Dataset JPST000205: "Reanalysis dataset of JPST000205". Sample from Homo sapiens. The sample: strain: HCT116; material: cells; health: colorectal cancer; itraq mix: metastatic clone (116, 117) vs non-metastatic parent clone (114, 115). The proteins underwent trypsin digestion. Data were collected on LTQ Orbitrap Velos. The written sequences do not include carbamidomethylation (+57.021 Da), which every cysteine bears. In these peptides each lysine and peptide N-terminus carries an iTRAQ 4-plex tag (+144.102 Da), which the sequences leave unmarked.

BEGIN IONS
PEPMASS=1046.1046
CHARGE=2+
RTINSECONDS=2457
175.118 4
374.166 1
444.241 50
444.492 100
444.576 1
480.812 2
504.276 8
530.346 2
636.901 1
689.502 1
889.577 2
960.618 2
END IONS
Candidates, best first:
1. KKAEAVVNTVDISER [probable, 90%]
Chemical formula: C82[13C]9H159N24[15N]3O28
Theoretical neutral mass: 2090.2061 Da
Precursor error: -5.5 ppm
Share of listed intensity explained: 11%
Cleavages seen: 6 of 14
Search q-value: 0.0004
From protein: pre-rRNA 2'-O-ribose RNA methyltransferase FTSJ3 (FTSJ3, Q8IY81)
Protein positions: 762-776
Observed mass: 2090.195 Da
Order not shown by the fragments: K1-K2, A3-E4, V6-N8, T9-D11, I12-E14
Assigned peaks:
y4: 504.276
y1: 175.118
b5: 960.618
b4: 889.577
b8++: 636.901
b2: 689.502
y3-NH3: 374.166